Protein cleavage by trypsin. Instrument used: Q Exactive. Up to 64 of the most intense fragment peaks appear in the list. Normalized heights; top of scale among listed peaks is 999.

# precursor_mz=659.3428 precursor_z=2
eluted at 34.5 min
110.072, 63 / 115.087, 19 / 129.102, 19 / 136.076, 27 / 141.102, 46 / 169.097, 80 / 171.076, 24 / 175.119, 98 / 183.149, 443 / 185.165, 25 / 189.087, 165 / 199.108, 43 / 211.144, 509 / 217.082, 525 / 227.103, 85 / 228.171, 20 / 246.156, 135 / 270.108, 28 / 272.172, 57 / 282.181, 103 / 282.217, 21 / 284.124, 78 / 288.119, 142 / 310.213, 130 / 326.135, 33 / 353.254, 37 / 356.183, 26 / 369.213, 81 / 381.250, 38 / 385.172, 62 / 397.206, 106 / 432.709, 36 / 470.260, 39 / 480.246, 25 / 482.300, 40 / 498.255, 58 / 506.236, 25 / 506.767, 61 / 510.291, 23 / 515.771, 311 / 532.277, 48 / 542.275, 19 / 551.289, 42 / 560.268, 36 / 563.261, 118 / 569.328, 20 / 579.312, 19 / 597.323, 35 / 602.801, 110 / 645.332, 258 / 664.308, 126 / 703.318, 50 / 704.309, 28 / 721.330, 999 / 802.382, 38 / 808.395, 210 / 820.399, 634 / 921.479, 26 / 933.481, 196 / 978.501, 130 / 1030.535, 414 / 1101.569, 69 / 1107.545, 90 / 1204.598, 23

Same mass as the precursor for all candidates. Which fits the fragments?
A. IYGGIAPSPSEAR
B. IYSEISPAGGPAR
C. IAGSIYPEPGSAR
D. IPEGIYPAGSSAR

Option D: IPEGIYPAGSSAR. The matched b and y ions number 4 for A, 4 for B, 4 for C and 12 for D.

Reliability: 0.99
Labelled peaks:
mz,ion
136.08,imm Y
175.12,y1+
183.15,a2+
211.14,b2+
246.16,y2+
284.12,int(PEG)
369.21,a4+
397.21,b4+
482.30,a5+
510.29,b5+
560.27,int(PEGIY)
602.80,y12++
645.33,y7+
808.40,y8+
921.48,y9+
978.50,y10+
1107.55,y11+
1204.60,y12+